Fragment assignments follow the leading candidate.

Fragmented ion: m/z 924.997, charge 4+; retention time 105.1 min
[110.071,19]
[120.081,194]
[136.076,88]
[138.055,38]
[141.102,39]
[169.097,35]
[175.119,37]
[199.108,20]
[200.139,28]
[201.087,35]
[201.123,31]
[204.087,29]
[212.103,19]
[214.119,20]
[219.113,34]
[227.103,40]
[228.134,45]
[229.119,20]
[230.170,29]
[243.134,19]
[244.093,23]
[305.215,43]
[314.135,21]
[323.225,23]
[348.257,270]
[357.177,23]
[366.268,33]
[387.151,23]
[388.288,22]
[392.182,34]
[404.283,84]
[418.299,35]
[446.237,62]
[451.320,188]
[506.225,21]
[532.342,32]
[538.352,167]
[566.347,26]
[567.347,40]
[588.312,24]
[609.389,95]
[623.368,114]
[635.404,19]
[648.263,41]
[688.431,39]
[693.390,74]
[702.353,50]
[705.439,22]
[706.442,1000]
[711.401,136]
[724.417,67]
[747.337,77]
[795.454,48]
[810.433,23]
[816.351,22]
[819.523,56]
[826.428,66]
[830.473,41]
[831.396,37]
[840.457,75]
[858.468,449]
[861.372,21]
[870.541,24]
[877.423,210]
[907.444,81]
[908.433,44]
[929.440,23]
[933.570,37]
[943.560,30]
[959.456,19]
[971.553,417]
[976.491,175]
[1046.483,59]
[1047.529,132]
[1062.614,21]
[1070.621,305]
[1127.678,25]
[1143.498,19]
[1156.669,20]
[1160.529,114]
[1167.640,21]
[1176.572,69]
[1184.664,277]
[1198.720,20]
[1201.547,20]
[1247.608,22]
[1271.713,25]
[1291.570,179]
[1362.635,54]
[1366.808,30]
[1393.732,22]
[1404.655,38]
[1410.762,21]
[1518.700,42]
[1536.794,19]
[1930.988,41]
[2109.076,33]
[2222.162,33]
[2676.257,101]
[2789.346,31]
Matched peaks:
| m/z | ion |
|---|---|
| 706.44 | y4 |
| 858.47 | b5 |
| 971.55 | b6 |
| 1070.62 | b7 |
| 1184.66 | b8 |
| 120.08 | imm. F |
| 451.32 | y1 |
| 538.35 | y2 |
| 711.40 | b4 |
| 609.39 | y3 |
| 136.08 | imm. Y |
| 404.28 | b1 |
| 840.46 | b5-18 |
| 693.39 | b4-18 |
| 819.52 | y5 |
| 228.13 | int. NL |
| 305.22 | cleaved tag |
| 830.47 | a5 |
| 648.26 | int. PESGYN |
| 1930.99 | b15 |
| 567.35 | b2 |
| 227.10 | int. PE |
| 141.10 | int. PA-28 |
| 688.43 | y4-18 |
| 933.57 | y6 |
| 169.10 | int. PA |
| 392.18 | int. LYD |
| 201.12 | int. SL |
| 943.56 | a6 |
| 200.14 | int. NL-28 |
| 244.09 | int. EN |
| 357.18 | int. LEN |
| 1393.73 | b10-17 |
| 314.14 | int. PES |
| 1167.64 | b8-17 |
| 1410.76 | b10 |
| 1062.61 | y7 |
| 1156.67 | a8 |
| 229.12 | int. DL |
| 214.12 | int. VN |
| 199.11 | int. PE-28 |
| 212.10 | int. NP |
| 243.13 | int. LE |
| 1536.79 | b12-18 |
Suggested sequence: [TMTpro]-VYGSFLVNPESGYNVSLLYDLENLPASK[TMTpro] [confident, 99%]
Formula: C158[13C]14H264N34[15N]4O51
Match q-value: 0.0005

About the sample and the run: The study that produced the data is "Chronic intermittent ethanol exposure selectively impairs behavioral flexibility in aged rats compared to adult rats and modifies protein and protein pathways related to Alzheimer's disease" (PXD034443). Sample source (organism): Rattus norvegicus. Sample details: material: hippocampus; time: young adult (8 weeks old at start); tmt mix: ethanol gavage and water gavage rats; fraction: 13. The proteins underwent trypsin digestion. The instrument used was Q Exactive HF.